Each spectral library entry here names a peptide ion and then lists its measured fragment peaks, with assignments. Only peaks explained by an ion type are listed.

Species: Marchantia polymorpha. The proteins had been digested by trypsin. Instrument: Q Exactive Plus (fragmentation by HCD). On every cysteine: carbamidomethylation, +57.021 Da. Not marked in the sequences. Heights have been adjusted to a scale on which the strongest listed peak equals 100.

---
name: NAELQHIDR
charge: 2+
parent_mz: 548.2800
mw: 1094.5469
mz: [101.07,102.06,110.07,158.09,169.06,173.09,175.12,186.09,201.09,242.15,270.65,290.15,298.10,315.13,325.67,326.17,391.22,403.23,428.21,446.73,455.74,491.26,539.77,540.29,650.33,651.32,668.35,781.43,892.46,910.47,981.50]
rel: [11,30,55,85,14,6,68,100,8,6,13,25,15,71,9,9,18,30,9,25,18,31,25,94,11,19,71,80,8,67,10]
ann: ["imm(Q)","imm(E)","imm(H)","a2","b2-NH3","AE-CO internal","y1","b2","AE internal","LQ internal","y4++","y2","b3-NH3","b3","y5-H2O++","y5-NH3++","y6++","y3","b4","y7-H2O++","y7++","y8++","p-NH3++","y4","y5-H2O","y5-NH3","y5","y6","y7-H2O","y7","y8"]
How sure: confident